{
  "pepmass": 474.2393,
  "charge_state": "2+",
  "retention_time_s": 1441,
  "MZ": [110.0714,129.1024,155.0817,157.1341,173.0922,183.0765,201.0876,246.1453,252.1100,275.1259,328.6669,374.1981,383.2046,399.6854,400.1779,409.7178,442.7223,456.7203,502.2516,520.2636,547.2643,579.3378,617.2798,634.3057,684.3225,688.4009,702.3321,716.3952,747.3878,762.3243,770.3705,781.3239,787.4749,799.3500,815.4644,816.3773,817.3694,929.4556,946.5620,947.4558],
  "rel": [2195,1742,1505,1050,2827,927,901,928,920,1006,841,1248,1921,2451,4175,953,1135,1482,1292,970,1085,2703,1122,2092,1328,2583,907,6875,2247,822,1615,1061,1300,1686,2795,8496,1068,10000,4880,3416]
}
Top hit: EALNHHNL
Probability correct: 0.99
Mods: none; Error: +2.1 ppm; Cleavages seen: 7 of 7; Observed mass: 946.464 Da
What each peak is: 110.07 immonium H; 173.09 a2; 183.08 b2-H2O; 201.09 b2; 246.15 y2; 252.11 int(NH); 275.13 int(HH); 374.20 y6^2+; 383.20 y3; 399.69 b7-H2O^2+; 400.18 b7-NH3^2+; 409.72 y7^2+; 502.25 y4-H2O; 520.26 y4; 547.26 b5-H2O; 617.28 y5-NH3; 634.31 y5; 684.32 b6-H2O; 702.33 b6; 747.39 y6; 799.35 b7-NH3; 816.38 b7

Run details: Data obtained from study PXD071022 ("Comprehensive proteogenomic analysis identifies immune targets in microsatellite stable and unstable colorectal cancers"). The sample is from Homo sapiens. The sample: material: primary tumor tissue (colon); clinical group: colorectal signet ring cell carcinoma; extract: HLA class I peptides (W6/32 immunoprecipitation). Enzyme: none (no digestion step). Spectra were acquired on Orbitrap Ascend.